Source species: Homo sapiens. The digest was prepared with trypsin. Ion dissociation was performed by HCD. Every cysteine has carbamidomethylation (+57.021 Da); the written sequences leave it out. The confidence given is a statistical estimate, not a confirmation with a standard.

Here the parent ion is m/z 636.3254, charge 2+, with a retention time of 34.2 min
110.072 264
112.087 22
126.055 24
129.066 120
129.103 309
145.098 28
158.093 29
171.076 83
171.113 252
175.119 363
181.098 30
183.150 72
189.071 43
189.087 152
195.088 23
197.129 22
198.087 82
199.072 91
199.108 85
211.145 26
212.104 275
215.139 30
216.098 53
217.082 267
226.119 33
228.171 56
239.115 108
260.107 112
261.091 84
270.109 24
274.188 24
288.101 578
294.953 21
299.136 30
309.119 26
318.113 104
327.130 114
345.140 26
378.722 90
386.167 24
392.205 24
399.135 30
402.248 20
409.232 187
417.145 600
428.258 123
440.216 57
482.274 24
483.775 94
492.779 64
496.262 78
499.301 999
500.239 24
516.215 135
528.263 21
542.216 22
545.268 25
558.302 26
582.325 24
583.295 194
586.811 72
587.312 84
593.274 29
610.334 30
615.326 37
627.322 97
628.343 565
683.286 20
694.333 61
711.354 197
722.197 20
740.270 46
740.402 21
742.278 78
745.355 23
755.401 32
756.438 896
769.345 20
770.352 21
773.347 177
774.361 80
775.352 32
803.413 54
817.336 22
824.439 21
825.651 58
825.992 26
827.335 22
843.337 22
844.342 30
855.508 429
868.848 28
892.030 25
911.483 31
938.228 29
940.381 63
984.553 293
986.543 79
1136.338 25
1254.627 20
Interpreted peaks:
- 112.087: immonium R-NH3
- 129.066: a2
- 158.093: y1-NH3
- 175.119: y1
- 189.071: int(GM)
- 226.119: int(PQ)
- 228.171: int(VK)
- 260.107: a3
- 261.091: int(ME)
- 274.188: y2
- 288.101: b3
- 318.113: int(GME)
- 378.722: y6++
- 399.135: b4-H2O
- 402.248: y3
- 417.145: b4
- 428.258: y7++
- 482.274: y4-NH3
- 483.775: y8-H2O++
- 492.779: y8++
- 499.301: y4
- 516.215: b5
- 558.302: y9++
- 586.811: y10++
- 587.312: y10++ M+1
- 610.334: y5-H2O
- 627.322: precursor-H2O++
- 628.343: y5
- 745.355: a7
- 756.438: y6
- 773.347: b7
- 855.508: y7
- 984.553: y8
Peptide: [Acetyl]-GGMEVKEPQVR (confident)
Modified residues: acetylation on the N-terminus | Error: +1.8 ppm | Intensity explained: 59% | Bond coverage: 10 of 10 | Protein: Diphthine methyltransferase (DPH7, Q9BTV6) | Precursor neutral mass: 1270.636 Da